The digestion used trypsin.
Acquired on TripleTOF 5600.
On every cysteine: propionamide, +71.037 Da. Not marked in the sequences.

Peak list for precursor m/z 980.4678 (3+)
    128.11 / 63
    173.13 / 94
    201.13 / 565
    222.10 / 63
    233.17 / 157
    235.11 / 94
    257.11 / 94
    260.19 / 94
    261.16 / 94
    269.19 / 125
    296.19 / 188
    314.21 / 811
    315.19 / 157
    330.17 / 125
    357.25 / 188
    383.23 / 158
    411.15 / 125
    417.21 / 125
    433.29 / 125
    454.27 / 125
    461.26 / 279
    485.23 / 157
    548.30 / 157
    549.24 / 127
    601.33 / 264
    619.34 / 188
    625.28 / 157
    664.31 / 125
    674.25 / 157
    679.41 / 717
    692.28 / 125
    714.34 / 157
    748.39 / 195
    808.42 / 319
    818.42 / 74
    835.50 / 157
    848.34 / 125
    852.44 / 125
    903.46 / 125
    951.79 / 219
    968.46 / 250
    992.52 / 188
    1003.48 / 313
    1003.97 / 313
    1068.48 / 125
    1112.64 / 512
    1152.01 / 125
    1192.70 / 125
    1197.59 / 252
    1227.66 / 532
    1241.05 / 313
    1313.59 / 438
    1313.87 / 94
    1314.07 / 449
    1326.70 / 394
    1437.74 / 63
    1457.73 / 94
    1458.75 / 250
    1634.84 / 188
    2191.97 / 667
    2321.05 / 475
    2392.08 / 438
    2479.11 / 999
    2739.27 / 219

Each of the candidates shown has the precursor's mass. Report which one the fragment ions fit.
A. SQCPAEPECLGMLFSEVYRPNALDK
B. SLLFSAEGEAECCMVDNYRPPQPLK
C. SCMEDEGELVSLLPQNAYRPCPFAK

B - SLLFSAEGEAECCMVDNYRPPQPLK. Matched b and y ions stand at 0 for A, 20 for B and 0 for C.

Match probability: 99%
Labelled peaks:
2479.11	y21
314.21	b3
679.41	y6
2191.97	y18
201.13	b2
1227.66	y10
1112.64	y9
2321.05	y19
1313.59	y22++
2392.08	y20
1326.70	y11
1003.48	y16++
601.33	b6-H2O
2739.27	y23
748.39	b7
296.19	b3-H2O
357.25	y3
619.34	b6
233.17	internal LF-CO
548.30	b5
835.50	y7
549.24	internal DNYR
1152.01	y19-H2O++
173.13	a2
260.19	y2
261.16	internal LF
1457.73	y12